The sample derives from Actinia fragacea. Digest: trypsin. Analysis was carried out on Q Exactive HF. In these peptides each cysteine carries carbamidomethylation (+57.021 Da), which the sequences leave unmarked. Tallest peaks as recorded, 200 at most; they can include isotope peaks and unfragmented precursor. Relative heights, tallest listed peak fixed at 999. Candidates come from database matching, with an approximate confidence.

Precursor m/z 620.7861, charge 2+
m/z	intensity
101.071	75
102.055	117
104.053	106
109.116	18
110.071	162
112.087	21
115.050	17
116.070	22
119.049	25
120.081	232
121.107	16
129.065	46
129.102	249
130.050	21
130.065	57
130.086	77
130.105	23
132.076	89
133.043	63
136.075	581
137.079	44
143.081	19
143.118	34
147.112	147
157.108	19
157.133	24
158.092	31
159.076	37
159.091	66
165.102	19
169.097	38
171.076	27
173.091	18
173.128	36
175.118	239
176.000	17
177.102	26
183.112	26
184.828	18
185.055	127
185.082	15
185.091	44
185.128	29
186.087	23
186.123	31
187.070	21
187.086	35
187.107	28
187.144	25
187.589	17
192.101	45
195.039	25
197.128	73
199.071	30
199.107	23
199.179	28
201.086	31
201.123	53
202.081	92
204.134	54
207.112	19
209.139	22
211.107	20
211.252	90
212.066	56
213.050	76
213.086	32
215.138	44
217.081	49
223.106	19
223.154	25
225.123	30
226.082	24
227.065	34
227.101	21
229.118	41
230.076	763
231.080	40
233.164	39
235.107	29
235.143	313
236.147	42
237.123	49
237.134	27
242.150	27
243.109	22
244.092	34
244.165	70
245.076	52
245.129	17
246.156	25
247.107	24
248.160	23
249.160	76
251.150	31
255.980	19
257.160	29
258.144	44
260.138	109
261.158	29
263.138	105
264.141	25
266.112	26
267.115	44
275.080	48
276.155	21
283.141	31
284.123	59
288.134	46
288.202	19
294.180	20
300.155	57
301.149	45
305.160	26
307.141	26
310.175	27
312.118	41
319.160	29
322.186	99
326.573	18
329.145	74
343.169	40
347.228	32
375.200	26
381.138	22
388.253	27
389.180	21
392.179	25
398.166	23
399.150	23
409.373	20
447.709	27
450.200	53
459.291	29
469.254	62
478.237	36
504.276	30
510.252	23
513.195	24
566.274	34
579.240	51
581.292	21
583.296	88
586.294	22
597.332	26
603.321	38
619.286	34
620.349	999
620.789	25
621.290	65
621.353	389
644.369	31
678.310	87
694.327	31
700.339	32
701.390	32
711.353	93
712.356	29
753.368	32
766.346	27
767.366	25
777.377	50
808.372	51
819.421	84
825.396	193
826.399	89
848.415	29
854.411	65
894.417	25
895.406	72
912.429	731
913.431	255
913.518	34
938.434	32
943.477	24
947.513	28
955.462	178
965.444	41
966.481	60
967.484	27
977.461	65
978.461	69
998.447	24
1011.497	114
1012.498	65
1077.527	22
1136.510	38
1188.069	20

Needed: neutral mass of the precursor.
1239.558 Da, i.e. (m/z − 1.00728) × 2.

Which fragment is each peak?
y1 +R = 175.118; y2 +F = 322.186; y3 +F = 469.254; y4 +N = 583.296; y5 +Q = 711.353; y6 +N = 825.396; y7 +S = 912.429; y8 +V = 1011.497; b2 +DN = 230.076; b3 +V = 329.145; y1-H2O = 157.108; y1-NH3 = 158.092; y2-NH3 = 305.160; y4-NH3 = 566.274; y5-NH3 = 694.327; y6-NH3 = 808.372; y7-H2O = 894.417; y7-NH3 = 895.406; y7-H2O(2+) = 447.709; b2-H2O = 212.066; b2-NH3 = 213.050; b3-NH3 = 312.118; b4-H2O = 398.166; b4-NH3 = 399.150; b5-NH3 = 513.195; a2 = 202.081; a3 = 301.149; precursor(2+) = 620.789; imm Q = 101.071; imm R-NH3 = 112.087; imm F = 120.081; b2 isotope = 231.080; y5 isotope = 712.356; y6 isotope = 826.399; y7 isotope = 913.431; y8 isotope = 1012.498

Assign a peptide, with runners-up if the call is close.
DNVSNQNFFR (99%)